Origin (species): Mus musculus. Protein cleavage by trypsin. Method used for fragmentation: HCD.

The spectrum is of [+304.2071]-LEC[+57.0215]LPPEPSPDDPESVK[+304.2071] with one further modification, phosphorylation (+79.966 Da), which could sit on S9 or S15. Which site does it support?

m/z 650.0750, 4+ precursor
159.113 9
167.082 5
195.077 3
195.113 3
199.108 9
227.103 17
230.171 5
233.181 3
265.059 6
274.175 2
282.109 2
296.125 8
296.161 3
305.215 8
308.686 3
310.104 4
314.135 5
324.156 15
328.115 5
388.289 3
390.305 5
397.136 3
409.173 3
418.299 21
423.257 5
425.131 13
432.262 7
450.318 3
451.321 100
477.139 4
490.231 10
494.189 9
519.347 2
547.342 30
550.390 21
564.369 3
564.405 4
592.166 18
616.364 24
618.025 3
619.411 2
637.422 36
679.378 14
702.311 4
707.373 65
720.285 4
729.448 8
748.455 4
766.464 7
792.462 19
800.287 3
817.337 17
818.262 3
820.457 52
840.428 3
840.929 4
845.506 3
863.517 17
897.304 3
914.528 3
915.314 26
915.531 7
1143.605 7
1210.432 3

The site is S9, and the peptide is written [+304.2071]-LEC[+57.0215]LPPEPS[+79.9663]PDDPESVK[+304.2071]. A modification at S9 accounts for y3 at 637.422, y4 at 766.464 and y5 at 863.517, whereas one at S15 does not.

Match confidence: 99%
Annotated peaks:
mz,ion
195.113,int(PP)
199.108,int(PE-CO)
227.103,int(PE)
265.059,int(PS[+79.9663])
296.125,int(PES-H2O)
305.215,cleaved tag
314.135,int(PES)
324.156,int(PPE)
328.115,int(PDD)
390.305,a1
418.299,b1
423.257,y5-H2O++
432.262,y5++
451.321,y1
477.139,int(PS[+79.9663]PD)
519.347,a2
547.342,b2
550.390,y2
592.166,int(PS[+79.9663]PDD)
619.411,y3-H2O
637.422,y3
679.378,a3
707.373,b3
748.455,y4-H2O
766.464,y4
792.462,a4
820.457,b4
840.428,y13-H3PO4++
840.929,y13-H3PO4++ isotope
845.506,y5-H2O
863.517,y5
1143.605,b7